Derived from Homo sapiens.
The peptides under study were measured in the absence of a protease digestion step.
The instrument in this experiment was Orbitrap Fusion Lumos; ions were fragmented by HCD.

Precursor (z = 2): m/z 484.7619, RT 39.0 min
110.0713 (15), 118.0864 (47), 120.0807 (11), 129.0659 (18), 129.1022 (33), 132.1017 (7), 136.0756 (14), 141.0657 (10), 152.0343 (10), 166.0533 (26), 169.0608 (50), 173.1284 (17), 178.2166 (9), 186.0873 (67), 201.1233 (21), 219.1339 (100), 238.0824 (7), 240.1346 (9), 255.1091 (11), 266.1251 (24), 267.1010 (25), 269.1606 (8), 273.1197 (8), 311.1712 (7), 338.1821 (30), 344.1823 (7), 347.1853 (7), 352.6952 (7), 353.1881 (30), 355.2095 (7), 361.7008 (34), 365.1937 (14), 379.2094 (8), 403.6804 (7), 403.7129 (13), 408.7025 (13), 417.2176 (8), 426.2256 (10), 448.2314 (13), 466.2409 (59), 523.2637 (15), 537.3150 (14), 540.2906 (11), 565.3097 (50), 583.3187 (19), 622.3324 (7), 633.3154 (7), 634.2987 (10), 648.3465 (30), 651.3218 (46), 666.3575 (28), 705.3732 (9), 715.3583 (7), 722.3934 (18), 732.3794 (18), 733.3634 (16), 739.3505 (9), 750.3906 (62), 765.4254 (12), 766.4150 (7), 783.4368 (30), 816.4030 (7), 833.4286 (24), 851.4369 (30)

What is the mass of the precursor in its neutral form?
In daltons, 967.509, from (m/z − 1.00728) × 2.

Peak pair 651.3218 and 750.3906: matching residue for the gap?
The separation is 99.0688, consistent with valine (V) at residue mass 99.0684.

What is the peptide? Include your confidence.
1) GQSIHQVTV | 99%

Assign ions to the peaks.
110.0713 imm H
118.0864 y1
169.0608 b2-NH3
186.0873 b2
201.1233 y2-H2O
219.1339 y2
255.1091 b3-H2O
266.1251 internal HQ
273.1197 b3
338.1821 internal SIH
365.1937 internal HQV
379.2094 internal IHQ
417.2176 b8-H2O(2+)
426.2256 b8(2+)
466.2409 internal QSIH
523.2637 b5
565.3097 y5-H2O
583.3187 y5
633.3154 b6-H2O
634.2987 b6-NH3
651.3218 b6
722.3934 a7
732.3794 b7-H2O
733.3634 b7-NH3
750.3906 b7
765.4254 y7-H2O
766.4150 y7-NH3
783.4368 y7
833.4286 b8-H2O
851.4369 b8

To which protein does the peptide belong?
Signal transducing adapter molecule 2 (STAM2, O75886), residues 406 to 414.